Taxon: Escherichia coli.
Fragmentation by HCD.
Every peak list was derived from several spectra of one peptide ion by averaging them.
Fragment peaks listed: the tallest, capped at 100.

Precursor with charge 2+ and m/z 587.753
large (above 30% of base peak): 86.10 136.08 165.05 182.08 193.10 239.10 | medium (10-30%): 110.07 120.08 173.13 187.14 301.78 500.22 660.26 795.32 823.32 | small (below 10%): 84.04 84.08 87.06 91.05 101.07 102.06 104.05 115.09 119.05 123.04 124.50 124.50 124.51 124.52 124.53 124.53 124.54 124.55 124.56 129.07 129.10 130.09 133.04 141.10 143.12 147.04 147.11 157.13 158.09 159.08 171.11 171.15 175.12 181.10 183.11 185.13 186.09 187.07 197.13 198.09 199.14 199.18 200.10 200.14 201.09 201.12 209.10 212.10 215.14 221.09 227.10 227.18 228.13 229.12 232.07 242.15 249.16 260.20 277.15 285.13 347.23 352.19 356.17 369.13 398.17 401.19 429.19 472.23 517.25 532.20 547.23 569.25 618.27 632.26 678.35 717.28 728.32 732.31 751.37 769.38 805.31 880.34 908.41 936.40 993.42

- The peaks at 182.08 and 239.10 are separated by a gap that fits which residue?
  It works out to 57.02, which fits glycine (G) (residue mass 57.02).

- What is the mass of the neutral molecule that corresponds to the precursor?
  With 1.00728 as the proton mass, (m/z − 1.00728) × 2 = 1173.491 Da.

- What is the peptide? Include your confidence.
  {"GSFHAC[+57.0215]YLGY": "very high, 99%"}

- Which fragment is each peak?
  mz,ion
182.08,y1+ +Y
239.10,y2+ +G
352.19,y3+ +L
429.19,b4+
500.22,b5+ +A
660.26,b6+ +C[+57.0215]
823.32,b7+ +Y
936.40,b8+ +L
993.42,b9+ +G
221.09,y2-H2O+
805.31,b7-H2O+
401.19,a4+
472.23,a5+
632.26,a6+
795.32,a7+
908.41,a8+
143.12,internal-LG-CO
171.11,internal-LG
209.10,internal-HA
232.07,internal-AC[+57.0215]
249.16,internal-YL-CO
277.15,internal-YL
285.13,internal-FH
356.17,internal-FHA
369.13,internal-HAC[+57.0215]
532.20,internal-HAC[+57.0215]Y
86.10,L/I immonium
110.07,H immonium
120.08,F immonium
133.04,C(cam) immonium
136.08,Y immonium

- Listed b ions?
  b4, b5, b6, b7, b8 and b9.